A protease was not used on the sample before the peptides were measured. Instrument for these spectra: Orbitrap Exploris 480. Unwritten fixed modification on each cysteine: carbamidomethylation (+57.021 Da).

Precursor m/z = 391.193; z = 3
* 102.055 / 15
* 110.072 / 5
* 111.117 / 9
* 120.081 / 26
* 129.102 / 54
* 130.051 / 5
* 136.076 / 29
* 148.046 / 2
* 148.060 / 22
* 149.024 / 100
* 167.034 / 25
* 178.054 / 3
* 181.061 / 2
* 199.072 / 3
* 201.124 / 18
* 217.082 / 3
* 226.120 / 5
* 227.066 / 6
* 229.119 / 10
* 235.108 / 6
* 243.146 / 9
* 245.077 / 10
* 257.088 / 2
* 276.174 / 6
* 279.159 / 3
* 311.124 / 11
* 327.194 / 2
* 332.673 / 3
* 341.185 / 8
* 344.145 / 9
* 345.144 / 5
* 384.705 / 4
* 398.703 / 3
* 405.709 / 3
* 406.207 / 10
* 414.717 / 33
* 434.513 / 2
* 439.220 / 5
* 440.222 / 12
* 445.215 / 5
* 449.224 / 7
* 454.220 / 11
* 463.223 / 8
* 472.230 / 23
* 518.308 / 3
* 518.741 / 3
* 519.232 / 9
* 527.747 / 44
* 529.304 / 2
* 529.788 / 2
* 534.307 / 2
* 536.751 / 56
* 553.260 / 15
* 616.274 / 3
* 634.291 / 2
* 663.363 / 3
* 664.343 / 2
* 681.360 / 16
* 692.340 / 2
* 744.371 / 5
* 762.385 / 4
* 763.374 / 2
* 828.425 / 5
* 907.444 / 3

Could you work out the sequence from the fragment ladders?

With a charge of 3+, the precursor at m/z 391.193 amounts to 1170.557 Da as a neutral molecule.

From a start of water plus a proton (19.018), the y ions read from the C-terminal end:
y1 148.060: +129.042 = E
y2 311.124: +163.064 = Y
y3 439.220: +128.096 = K
y4 553.260: +114.040 = N
y5 681.360: +128.100 = K
y6 828.425: +147.065 = F
Gap between the last y ion and the whole peptide (MH+): 343.14 = an unresolved gap

b-ion ladder, read starting at the N-terminus, from a single proton (1.007):
b2 229.119: +228.112 = a gap that could be D + L/I, or E + V, or M + P
b3 344.145: +115.026 = D

Result: [gap 228.112]DFKNKYE, incomplete where a mass is shown.

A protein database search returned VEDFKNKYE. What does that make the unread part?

VE accounts for the 228.112 gap (calc. 228.111).
Calculated mass 1170.556 Da; observed 1170.557 Da.

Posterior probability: 0.99
Fragment matches:
mz,ion
102.055,imm E
120.081,imm F
130.051,y1-H2O
136.076,imm Y
148.060,y1
201.124,a2
217.082,internal ED-CO
227.066,internal ED-H2O
229.119,b2
243.146,internal KN
245.077,internal ED
311.124,y2
332.673,y5-NH3^2+
341.185,y5^2+
344.145,b3
405.709,y6-H2O^2+
406.207,y6-NH3^2+
414.717,y6^2+
439.220,y3
463.223,y7-H2O^2+
472.230,y7^2+
518.308,internal FKNK
527.747,y8-H2O^2+
534.307,internal KNKY
536.751,y8^2+
553.260,y4
681.360,y5
828.425,y6